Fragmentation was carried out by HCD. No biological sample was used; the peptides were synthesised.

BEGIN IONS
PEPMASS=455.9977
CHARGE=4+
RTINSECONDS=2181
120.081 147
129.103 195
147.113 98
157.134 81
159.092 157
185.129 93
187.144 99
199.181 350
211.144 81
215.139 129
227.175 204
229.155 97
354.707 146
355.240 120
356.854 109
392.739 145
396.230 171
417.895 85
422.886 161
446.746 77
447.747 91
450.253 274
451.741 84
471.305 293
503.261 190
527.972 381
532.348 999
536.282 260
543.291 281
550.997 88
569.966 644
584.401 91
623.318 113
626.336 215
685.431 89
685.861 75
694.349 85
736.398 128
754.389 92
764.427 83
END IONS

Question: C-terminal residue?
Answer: K (lysine).

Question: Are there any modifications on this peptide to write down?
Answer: No reportable modification.

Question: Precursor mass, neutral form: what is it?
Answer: Using (m/z − 1.00728) × 4, the mass is 1819.962 Da.

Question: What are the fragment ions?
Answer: 147.113 is y1 +K, 471.305 is y4 +PRA, 392.739 is y7++ +AEL, 450.253 is y8++ +D, 543.291 is y9++ +W, 685.861 is y12++ +DGI, 754.389 is y13++ +H, 503.261 is y13+++, 536.282 is y14+++ +V, 569.966 is y15+++ +T, 215.139 is b2 +IT, 623.318 is b6, 736.398 is b7 +I, 129.103 is y1-H2O, 187.144 is a2, 451.741 is precursor-NH3++++, 211.144 is internal LP, 159.092 is immonium W

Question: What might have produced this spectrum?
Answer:
1) ITVHDGIWDAELPRAK [99%]

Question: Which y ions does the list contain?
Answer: y1, y4, y7, y8, y9, y12, y13, y14 and y15.

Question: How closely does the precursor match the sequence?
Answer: That is an error of +2.0 ppm, since the calculated m/z is 455.9968.

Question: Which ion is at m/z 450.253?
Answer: The peak at m/z 450.253 is assigned to y8++, which represents the last 8 residues (DAELPRAK), charge 2+.